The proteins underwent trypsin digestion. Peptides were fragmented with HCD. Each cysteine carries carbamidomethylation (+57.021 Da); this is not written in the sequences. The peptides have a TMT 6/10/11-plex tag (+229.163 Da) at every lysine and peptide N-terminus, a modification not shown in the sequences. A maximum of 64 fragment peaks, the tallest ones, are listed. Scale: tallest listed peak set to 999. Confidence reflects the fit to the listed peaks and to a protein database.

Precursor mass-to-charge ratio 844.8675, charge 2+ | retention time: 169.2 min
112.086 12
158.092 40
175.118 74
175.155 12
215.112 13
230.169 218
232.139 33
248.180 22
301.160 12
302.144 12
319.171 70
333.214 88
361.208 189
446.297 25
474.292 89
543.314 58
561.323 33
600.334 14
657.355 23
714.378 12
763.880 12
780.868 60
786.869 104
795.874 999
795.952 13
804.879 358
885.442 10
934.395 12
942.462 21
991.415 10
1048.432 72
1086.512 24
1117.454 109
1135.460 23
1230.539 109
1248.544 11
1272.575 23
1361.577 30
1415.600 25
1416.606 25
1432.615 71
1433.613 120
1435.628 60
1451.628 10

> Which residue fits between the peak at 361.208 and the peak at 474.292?
That is a gap of 113.084, so it matches leucine or isoleucine (L/I) (residue mass 113.084).

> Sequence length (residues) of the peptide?
The peptide has 17 residues.

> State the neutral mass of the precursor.
1687.720 Da, the result of (m/z minus 1.00728) times 2.

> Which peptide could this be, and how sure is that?
MLS(ph)GGGGGGGGSGESGR (confident, 99%)

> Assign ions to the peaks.
y1 175.118
y2 232.139
y3 319.171
y12 934.395
y13 991.415
y14 1048.432
b1 361.208
b2 474.292
y1-NH3 158.092
y2-NH3 215.112
y3-H2O 301.160
y3-NH3 302.144
y15-H3PO4 1117.454
y16-H3PO4 1230.539
b3-H3PO4 543.314
b4-H3PO4 600.334
b5-H3PO4 657.355
b6-H3PO4 714.378
b9-H3PO4 885.442
b10-H3PO4 942.462
b12-H3PO4 1086.512
b14-H3PO4 1272.575
a1 333.214
a2 446.297
precursor-H3PO4^2+ 795.874
R-NH3 immonium 112.086
tag ion 230.169

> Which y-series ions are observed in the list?
y1, y2, y3, y12, y13 and y14.

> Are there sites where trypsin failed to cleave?
It has none.